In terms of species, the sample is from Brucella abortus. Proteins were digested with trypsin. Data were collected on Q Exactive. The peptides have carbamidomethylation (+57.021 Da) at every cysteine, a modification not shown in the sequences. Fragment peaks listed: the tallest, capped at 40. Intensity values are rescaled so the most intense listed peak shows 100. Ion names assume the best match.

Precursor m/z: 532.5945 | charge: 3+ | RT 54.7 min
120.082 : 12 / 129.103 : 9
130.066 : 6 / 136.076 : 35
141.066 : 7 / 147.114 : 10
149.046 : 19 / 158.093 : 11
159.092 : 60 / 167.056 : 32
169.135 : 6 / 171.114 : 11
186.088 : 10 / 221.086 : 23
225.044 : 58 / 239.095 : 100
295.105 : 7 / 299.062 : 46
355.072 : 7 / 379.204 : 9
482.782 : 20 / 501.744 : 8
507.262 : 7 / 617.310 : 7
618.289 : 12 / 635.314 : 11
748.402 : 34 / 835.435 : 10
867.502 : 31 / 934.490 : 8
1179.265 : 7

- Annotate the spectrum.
  129.103 is y1-H2O, 136.076 is imm(Y), 147.114 is y1, 158.093 is a2, 159.092 is imm(W), 186.088 is b2, 379.204 is y3, 507.262 is y4, 617.310 is y5-H2O, 618.289 is y5-NH3, 635.314 is y5, 748.402 is y6, 934.490 is y7

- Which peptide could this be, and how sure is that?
  NAAGYNAWLQQTMK (0.99)

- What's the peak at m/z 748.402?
  Assignment for m/z 748.402: y6, i.e. the last 6 residues (LQQTMK), charge 1+.

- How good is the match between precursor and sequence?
  That is an error of +3.4 ppm, since the calculated m/z is 532.5927.